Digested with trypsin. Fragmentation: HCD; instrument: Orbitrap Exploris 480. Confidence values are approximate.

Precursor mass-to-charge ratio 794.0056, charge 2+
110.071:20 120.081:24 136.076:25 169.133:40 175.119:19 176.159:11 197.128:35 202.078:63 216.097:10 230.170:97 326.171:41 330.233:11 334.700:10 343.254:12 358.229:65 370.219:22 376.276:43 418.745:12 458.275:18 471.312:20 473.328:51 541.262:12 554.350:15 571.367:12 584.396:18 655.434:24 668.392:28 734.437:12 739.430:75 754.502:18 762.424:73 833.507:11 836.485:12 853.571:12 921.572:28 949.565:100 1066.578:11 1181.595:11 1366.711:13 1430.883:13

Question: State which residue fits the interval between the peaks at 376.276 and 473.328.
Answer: The observed gap, 97.052, agrees with the residue mass of proline (P), 97.053.

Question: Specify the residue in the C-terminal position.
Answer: K = lysine.

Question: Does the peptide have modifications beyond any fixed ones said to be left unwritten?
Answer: Yes. On the peptide: a TMT 6/10/11-plex tag on the N-terminus and a TMT 6/10/11-plex tag on K10.

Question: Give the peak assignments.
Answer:
230.170: cleaved tag
358.229: b1
473.328: y2
376.276: y1
120.081: imm. F
655.434: b4
471.312: b2
458.275: y6-NH3 2+
584.396: b3
754.502: b5
853.571: b6
734.437: y4
330.233: a1
833.507: y5

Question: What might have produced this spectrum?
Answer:
- (tmt)-QILAVVNFPK(tmt) [firm]

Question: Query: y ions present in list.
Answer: y1, y2, y4 and y5.